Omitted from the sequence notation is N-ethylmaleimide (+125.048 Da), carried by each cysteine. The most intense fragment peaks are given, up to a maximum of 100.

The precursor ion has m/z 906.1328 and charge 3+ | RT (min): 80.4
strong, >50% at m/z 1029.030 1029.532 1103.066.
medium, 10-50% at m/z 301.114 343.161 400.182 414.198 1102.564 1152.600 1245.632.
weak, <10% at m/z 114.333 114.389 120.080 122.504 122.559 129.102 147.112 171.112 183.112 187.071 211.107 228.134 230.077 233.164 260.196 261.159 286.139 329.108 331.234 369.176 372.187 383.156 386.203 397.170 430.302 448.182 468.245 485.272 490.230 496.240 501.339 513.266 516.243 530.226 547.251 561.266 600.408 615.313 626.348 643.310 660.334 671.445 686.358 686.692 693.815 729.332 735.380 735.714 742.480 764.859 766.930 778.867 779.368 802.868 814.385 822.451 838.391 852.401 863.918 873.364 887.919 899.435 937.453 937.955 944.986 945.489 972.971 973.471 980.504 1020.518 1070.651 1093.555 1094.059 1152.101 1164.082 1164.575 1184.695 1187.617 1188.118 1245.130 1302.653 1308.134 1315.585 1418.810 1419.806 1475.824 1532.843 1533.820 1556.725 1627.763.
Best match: INDAVFPACQGGPHNNTIAAVAVALK (0.99)
PTMs: only the fixed ones; Elemental formula: C120H190N34O36S; Calculated monoisotopic mass: 2715.3803 Da; Precursor mass error: -1.4 ppm; Bond coverage: 20 of 25; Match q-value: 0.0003; Observed mass: 2715.377 Da; Order taken from the database: I1-N2, C9-Q10, P13-H14, N16-I18
Matched peaks:
1029.532 y20(2+) isotope
1103.066 y21(2+) isotope
1029.030 y20(2+)
1102.564 y21(2+)
1152.600 y22(2+) isotope
343.161 b3
400.182 internal NDAV
301.114 internal NDA
414.198 b4
1152.101 y22(2+)
1188.118 y23(2+) isotope
513.266 b5
228.134 b2
331.234 y3
945.489 y18(2+) isotope
397.170 b4-NH3
501.339 y5
286.139 internal DAV
1094.059 y21-NH3(2+)
1245.130 y24(2+)
1020.518 y20-NH3(2+)
944.986 y18(2+)
980.504 y19(2+)
1187.617 y23(2+)
485.272 a5
430.302 y4
260.196 y2
742.480 y8
1184.695 y12
386.203 a4
120.080 imm. F
660.334 b6
766.930 y16(2+)
1419.806 y14 isotope
147.112 y1
1418.810 y14
1093.555 y21-H2O(2+)
496.240 b5-NH3
1532.843 y16
211.107 b2-NH3
822.451 y17-NH3(2+)
600.408 y6
1070.651 y11
671.445 y7
643.310 b6-NH3
1475.824 y15
129.102 y1-H2O

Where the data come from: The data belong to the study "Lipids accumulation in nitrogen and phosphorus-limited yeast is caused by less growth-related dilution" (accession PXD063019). Species listed for the study: Yarrowia lipolytica and Rhodotorula toruloides. Sample details: strain: IFO0880; material: cells; method: label-free data-dependent acquisition, Orbitrap Fusion Lumos. The enzyme used for digestion was trypsin. Ion dissociation was performed by HCD.